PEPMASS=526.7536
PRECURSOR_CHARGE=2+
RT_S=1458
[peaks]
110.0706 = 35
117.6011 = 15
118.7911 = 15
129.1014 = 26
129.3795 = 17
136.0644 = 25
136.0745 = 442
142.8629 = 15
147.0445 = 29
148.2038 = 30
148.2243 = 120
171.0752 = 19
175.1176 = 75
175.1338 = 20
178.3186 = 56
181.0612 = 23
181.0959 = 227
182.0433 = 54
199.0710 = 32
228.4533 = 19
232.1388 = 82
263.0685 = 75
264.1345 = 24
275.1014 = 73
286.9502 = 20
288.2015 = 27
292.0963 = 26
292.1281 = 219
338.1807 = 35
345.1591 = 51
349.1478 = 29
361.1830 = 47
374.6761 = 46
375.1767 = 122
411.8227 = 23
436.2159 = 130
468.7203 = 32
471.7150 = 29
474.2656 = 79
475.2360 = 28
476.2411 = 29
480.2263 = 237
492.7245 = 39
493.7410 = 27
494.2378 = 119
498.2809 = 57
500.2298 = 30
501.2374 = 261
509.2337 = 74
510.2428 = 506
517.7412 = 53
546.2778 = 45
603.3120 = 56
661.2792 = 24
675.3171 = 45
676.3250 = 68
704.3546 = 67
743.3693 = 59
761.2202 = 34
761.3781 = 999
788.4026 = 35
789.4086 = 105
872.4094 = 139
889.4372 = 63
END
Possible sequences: {"YQGTELEGR": "secure, 99%"}
Modified residues: none
Elemental formula: C44H69N13O17
Order taken from the database: none
Peaks accounted for:
Imm-Y 136.07
y1 175.12
y2 232.14
a2 264.13
b2-NH3 275.10
b2 292.13
b3 349.15
y3 361.18
y8-H2O 2+ 436.22
y4 474.27
precursor-H2O 2+ 517.74
y5 603.31
y6 704.35
y7-H2O 743.37
y7 761.38
y8-NH3 872.41
y8 889.44

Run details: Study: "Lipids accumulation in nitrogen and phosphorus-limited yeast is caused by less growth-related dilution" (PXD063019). Organisms in this study: Yarrowia lipolytica and Rhodotorula toruloides. Conditions of this sample: strain: IFO0880; material: cells; method: label-free data-dependent acquisition, Orbitrap Fusion Lumos. Proteins were digested with trypsin. How were the ions fragmented? By HCD.